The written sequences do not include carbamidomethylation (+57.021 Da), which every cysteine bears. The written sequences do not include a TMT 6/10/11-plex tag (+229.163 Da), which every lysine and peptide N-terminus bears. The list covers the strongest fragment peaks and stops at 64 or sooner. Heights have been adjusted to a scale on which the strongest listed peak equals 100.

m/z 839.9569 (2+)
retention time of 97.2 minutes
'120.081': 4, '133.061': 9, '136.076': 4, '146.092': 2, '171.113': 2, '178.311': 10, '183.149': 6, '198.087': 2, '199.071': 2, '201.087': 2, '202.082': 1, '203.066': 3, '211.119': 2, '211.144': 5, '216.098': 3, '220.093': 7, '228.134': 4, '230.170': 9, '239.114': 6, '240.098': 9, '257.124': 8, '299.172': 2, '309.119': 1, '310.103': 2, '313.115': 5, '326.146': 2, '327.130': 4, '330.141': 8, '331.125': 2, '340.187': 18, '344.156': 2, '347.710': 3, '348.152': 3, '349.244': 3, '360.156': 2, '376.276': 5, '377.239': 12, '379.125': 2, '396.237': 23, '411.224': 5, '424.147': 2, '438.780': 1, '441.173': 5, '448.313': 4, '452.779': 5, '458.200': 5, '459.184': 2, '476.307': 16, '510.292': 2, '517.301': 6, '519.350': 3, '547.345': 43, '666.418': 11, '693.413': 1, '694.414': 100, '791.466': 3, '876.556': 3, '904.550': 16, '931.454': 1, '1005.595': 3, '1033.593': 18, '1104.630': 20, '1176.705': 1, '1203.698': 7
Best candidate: FVAFPIEAVQQSN, probability 99%
PTMs: only the fixed ones | Molecular formula: C75[13C]4H120N17[15N]O22 | Calculated mass: 1677.8929 Da | Precursor error: +3.8 ppm | Share of listed intensity explained: 78% | Bonds covered: 12 of 12 | Neutral mass: 1677.899 Da | Order taken from the database: none
Peak labels:
imm(F): 120.08
y1: 133.06
internal VA: 171.11
internal PI-28: 183.15
internal QS-18: 198.09
internal EA: 201.09
y2-18: 202.08
y2-17: 203.07
internal PI: 211.14
internal QS: 216.10
y2: 220.09
internal VQ: 228.13
whole tag: 230.17
internal QQ: 257.12
internal AVQ: 299.17
internal QQS-18: 326.15
y3-18: 330.14
y3-17: 331.13
internal PIE: 340.19
internal QQS: 344.16
y3: 348.15
a1: 349.24
b1: 377.24
internal PIEA: 411.22
a2: 448.31
y4-18: 458.20
y4-17: 459.18
b2: 476.31
internal PIEAV: 510.29
a3: 519.35
b3: 547.35
a4: 666.42
b4: 694.41
b5: 791.47
a6: 876.56
b6: 904.55
a7: 1005.60
b7: 1033.59
b8: 1104.63
b9: 1203.70

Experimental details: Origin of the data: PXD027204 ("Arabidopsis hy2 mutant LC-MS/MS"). The sample was taken from Arabidopsis thaliana. Sample details: strain: Col-4; material: seedlings; genotype: wild type; medium: half-strength Murashige and Skoog, 1% sucrose, agar; fraction: 5. enzyme=trypsin. Fragmentation by HCD; spectra measured on Orbitrap Fusion Lumos.